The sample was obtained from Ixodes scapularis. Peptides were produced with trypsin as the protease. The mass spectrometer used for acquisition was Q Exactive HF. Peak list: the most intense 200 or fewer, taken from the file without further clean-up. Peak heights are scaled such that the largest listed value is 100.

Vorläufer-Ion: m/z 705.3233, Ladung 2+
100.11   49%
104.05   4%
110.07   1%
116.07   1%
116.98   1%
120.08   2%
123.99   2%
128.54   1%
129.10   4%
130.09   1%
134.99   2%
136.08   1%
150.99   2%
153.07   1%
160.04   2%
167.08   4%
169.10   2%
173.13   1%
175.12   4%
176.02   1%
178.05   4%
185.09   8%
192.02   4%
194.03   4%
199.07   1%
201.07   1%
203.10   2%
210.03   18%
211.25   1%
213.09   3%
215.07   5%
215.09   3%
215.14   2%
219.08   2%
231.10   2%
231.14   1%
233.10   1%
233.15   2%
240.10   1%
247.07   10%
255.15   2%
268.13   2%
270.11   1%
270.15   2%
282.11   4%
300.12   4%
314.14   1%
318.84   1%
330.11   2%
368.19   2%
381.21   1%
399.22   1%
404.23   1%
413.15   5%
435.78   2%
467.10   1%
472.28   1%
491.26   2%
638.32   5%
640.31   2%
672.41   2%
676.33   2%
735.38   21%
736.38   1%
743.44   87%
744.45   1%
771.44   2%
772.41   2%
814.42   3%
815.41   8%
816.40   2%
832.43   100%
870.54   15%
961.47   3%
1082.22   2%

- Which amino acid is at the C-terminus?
  Arginine, written R.

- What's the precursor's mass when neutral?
  1408.632 Da, obtained as 2 × (m/z − 1.00728).

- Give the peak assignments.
  175.12: y1 +R
404.23: y3 +QT
491.26: y4 +S
638.32: y5 +F
735.38: y6 +P
368.19: y6 2+
832.43: y7 +P
961.47: y8 +E
247.07: b2 +MD
814.42: y7-H2O
815.41: y7-NH3
330.11: b3-H2O
219.08: a2
104.05: immonium M
120.08: immonium F
736.38: y6 iso1

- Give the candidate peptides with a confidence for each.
  1) MDTTEPPFSQTR	confident